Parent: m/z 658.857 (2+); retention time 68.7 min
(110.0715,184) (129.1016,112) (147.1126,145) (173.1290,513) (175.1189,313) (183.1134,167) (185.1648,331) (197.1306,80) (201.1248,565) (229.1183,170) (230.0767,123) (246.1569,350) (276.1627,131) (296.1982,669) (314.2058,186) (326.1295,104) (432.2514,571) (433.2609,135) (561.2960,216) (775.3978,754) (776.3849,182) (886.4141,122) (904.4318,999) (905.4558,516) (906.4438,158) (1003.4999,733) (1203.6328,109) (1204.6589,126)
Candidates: {"ISIVEDVEGVTR": "99%"}
Modified residues: none
Elemental formula: C56H97N15O21
Calculated monoisotopic mass: 1315.6983 Da
Intensity explained: 71%
Backbone bonds with an ion: 9 of 11
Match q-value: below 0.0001
Protein's organism: Streptococcus pneumoniae
Fragment matches:
m/z 904.4318: y8
m/z 775.3978: y7
m/z 1003.4999: y9
m/z 296.1982: b3-H2O
m/z 432.2514: y4
m/z 201.1248: b2
m/z 173.1290: a2
m/z 175.1189: y1
m/z 561.2960: y5
m/z 314.2058: b3
m/z 229.1183: int. VE
m/z 183.1134: b2-H2O
m/z 276.1627: y2
m/z 886.4141: y8-H2O
m/z 1203.6328: y11

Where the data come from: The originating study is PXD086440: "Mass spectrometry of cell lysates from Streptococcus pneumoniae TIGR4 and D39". The study's record names Streptococcus pneumoniae TIGR4 and Streptococcus pneumoniae D39. Protein cleavage by trypsin. Source instrument: Q Exactive HF.